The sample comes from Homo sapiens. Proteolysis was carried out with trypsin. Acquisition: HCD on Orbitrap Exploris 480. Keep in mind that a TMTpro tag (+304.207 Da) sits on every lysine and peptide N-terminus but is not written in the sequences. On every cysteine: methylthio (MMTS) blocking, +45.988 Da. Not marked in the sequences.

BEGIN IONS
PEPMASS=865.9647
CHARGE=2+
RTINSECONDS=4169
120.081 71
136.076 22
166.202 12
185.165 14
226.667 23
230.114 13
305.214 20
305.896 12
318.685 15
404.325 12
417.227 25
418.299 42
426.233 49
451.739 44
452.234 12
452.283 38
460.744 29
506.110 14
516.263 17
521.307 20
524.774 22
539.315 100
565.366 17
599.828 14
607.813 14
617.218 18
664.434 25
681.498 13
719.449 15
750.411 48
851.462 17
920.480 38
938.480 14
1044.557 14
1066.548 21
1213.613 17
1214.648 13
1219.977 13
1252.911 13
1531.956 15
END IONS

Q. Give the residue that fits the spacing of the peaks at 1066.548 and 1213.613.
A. The difference is 147.065, which corresponds to phenylalanine (F), residue mass 147.068.

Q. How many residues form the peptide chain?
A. A total of 13 residues.

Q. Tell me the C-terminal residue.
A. Serine, i.e. S.

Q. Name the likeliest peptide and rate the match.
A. FSPNTSQFLLVSS, very strong

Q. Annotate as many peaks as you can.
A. 120.08 is immonium F, 305.21 is intact tag, 452.28 is b1, 521.31 is b2-H2O, 539.32 is b2, 750.41 is b4, 851.46 is b5, 920.48 is b6-H2O, 1066.55 is b7, 1213.61 is b8